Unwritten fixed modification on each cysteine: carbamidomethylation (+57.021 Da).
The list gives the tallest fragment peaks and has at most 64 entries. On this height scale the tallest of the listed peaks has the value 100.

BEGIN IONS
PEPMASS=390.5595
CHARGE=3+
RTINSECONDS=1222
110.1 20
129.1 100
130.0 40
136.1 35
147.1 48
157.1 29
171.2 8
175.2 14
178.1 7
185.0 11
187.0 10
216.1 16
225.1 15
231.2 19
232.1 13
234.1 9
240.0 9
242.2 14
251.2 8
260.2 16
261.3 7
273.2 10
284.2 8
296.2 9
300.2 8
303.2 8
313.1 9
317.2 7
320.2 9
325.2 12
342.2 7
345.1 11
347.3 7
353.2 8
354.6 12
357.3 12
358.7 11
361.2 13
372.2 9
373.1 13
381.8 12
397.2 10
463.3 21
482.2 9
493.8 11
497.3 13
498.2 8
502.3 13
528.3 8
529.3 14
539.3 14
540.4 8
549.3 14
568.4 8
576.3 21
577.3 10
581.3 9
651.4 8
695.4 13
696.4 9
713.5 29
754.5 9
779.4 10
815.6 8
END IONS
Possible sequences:
- LAGSKHSQTLK, confident
Mods: none; Precursor error: +0.2 ppm; Share of listed intensity explained: 30%; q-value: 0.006; Species: Chlamydomonas reinhardtii
Explained peaks:
  147.1 y1
  260.2 y2
  361.2 y3
  576.3 y5
  357.3 y6^2
  529.3 y10^2
  185.0 b2
  242.2 b3
  129.1 y1-18
  110.1 immonium H
  577.3 y5 M+1

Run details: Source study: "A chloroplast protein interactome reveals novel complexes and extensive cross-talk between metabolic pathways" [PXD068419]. The sample was prepared from Chlamydomonas reinhardtii. Digestion of the proteins employed trypsin. The instrument in this experiment was Orbitrap Fusion Lumos. The fragment scans are low resolution (about ±0.5 m/z).